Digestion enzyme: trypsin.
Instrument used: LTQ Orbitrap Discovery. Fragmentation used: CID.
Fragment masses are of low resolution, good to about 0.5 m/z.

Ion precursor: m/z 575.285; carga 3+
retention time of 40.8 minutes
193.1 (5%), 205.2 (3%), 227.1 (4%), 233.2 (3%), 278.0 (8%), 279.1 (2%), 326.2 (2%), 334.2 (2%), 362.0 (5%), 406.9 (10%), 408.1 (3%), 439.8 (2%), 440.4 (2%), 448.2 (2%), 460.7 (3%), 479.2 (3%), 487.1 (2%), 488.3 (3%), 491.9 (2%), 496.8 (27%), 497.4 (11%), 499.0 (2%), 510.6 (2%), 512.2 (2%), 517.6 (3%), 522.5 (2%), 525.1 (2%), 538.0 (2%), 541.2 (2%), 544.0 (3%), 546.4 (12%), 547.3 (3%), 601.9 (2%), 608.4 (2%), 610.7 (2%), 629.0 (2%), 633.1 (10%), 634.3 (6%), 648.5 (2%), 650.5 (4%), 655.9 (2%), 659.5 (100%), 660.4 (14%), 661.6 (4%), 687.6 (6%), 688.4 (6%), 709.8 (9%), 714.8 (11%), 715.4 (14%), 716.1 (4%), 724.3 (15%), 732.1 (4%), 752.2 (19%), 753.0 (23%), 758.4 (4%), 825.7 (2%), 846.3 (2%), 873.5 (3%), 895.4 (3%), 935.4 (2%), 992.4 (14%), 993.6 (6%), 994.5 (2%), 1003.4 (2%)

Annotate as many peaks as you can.
608.4 y4 | 895.4 y7 +ESA | 448.2 y7++ | 992.4 y8 +P | 496.8 y8++ | 546.4 y9++ +V | 610.7 y10++ +E | 659.5 y11++ +P | 724.3 y12++ +E | 752.2 y13++ +G | 278.0 b2 +(+57.02)-YG | 406.9 b3 +E | 633.1 b5 +PE | 714.8 y12-H2O++ | 193.1 a1 | 408.1 b3 isotope | 993.6 y8 isotope

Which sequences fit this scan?
(+57.02)-YGEPEVPESAFWKK
Conf.: probable
Other possibilities: none close

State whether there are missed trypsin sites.
1, namely after K13.

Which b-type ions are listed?
b2, b3 and b5.

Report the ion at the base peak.
m/z 659.5: y11++, the last 11 residues (PEVPESAFWKK), charge 2+.

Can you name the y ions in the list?
y4, y7, y8, y9, y10, y11, y12 and y13.